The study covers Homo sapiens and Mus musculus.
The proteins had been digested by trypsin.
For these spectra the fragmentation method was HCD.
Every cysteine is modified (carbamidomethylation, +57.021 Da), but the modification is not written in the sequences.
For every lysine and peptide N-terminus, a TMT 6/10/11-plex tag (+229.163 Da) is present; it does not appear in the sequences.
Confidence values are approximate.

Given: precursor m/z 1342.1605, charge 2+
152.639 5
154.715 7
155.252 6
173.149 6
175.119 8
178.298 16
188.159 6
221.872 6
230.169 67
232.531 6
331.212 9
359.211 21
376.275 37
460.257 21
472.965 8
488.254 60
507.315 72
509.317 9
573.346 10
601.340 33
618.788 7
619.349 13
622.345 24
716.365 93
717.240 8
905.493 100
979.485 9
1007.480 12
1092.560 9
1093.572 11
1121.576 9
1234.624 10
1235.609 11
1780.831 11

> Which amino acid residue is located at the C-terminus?
Lysine, symbol K.

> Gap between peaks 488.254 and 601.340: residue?
Peak-to-peak difference 113.086; matches leucine or isoleucine (L/I), residue mass 113.084.

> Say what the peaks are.
- 376.28: y1
- 507.32: y2
- 622.35: y3
- 905.49: y6
- 359.21: b1
- 488.25: b2
- 601.34: b3
- 716.37: b4
- 1007.48: b7
- 1234.62: b9
- 331.21: a1
- 460.26: a2
- 573.35: a3
- 979.49: a7
- 230.17: tag ion

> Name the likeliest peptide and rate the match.
- EELN(+0.98)GSFLNQTEADPSVDMK 99%

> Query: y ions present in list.
y1, y2, y3 and y6.

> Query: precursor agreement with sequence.
Computed m/z 1342.1623, giving -1.3 ppm error.

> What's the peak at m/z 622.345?
The signal at m/z 622.345 is annotated y3: the last 3 residues (DMK), charge 1+.

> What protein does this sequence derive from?
Serine/arginine repetitive matrix protein 2 (Srrm2, Q8BTI8, Mus musculus), residues 1310 to 1329.